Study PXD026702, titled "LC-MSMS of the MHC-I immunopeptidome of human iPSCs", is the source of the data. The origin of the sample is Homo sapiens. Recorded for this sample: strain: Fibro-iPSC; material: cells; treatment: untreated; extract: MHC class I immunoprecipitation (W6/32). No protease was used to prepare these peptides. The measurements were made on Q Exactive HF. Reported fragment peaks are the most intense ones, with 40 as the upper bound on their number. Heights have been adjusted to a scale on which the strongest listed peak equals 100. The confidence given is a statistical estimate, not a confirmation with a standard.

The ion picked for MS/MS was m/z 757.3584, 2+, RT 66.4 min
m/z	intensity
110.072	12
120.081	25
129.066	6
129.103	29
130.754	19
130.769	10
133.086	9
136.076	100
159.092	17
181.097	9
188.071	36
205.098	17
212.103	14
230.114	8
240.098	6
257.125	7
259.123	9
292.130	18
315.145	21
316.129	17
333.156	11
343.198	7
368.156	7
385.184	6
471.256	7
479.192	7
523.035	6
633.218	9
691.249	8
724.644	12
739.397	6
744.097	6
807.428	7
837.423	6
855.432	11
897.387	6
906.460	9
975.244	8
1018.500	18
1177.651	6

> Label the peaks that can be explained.
136.076 immonium Y, 159.092 immonium W, 205.098 y1, 212.103 b3-H2O, 230.114 b3, 257.125 internal QQ, 292.130 internal QY, 315.145 y2-H2O, 316.129 y2-NH3, 333.156 y2, 343.198 b4, 385.184 internal QQQ, 471.256 b5, 479.192 y3-NH3, 837.423 b8-H2O, 855.432 b8, 1018.500 b9

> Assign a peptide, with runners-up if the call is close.
ASALQQQQYYQW (confidence 99%)

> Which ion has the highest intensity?
m/z 136.076 is labelled immonium Y, which refers to the immonium ion of tyrosine.